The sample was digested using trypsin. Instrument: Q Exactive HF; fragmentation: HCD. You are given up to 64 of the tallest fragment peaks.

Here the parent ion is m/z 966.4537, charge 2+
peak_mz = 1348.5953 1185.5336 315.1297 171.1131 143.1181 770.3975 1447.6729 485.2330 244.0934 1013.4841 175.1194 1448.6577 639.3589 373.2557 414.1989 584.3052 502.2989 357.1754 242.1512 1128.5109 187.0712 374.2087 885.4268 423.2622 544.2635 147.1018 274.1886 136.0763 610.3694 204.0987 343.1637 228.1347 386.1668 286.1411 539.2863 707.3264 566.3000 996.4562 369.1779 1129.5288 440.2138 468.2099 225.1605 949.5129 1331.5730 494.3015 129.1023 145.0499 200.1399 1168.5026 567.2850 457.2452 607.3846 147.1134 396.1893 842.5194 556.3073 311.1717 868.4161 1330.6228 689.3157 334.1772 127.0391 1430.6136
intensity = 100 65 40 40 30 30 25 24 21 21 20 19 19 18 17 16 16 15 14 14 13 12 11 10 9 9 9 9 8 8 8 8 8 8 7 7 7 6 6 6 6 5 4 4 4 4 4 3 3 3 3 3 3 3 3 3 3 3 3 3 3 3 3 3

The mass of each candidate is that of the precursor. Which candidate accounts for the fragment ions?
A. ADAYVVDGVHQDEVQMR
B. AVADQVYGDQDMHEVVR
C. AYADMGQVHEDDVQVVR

AVADQVYGDQDMHEVVR, listed as B. A count of matched b and y ions gives 2 for A, 18 for B and 3 for C.

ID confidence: 99%
Peak assignments:
  175.1194 y1
  274.1886 y2
  373.2557 y3
  502.2989 y4
  639.3589 y5
  770.3975 y6
  885.4268 y7
  1013.4841 y8
  1128.5109 y9
  1185.5336 y10
  1348.5953 y11
  1447.6729 y12
  171.1131 b2
  242.1512 b3
  357.1754 b4
  485.2330 b5
  584.3052 b6
  1430.6136 b13
  996.4562 y8-NH3
  1168.5026 y10-NH3
  1331.5730 y11-NH3
  468.2099 b5-NH3
  566.3000 b6-H2O
  143.1181 a2
  556.3073 a6
  187.0712 int AD
  200.1399 int QV-CO
  228.1347 int QV
  244.0934 int DQ
  286.1411 int VAD
  315.1297 int ADQ
  343.1637 int DQV
  414.1989 int VADQ
  136.0763 Y immonium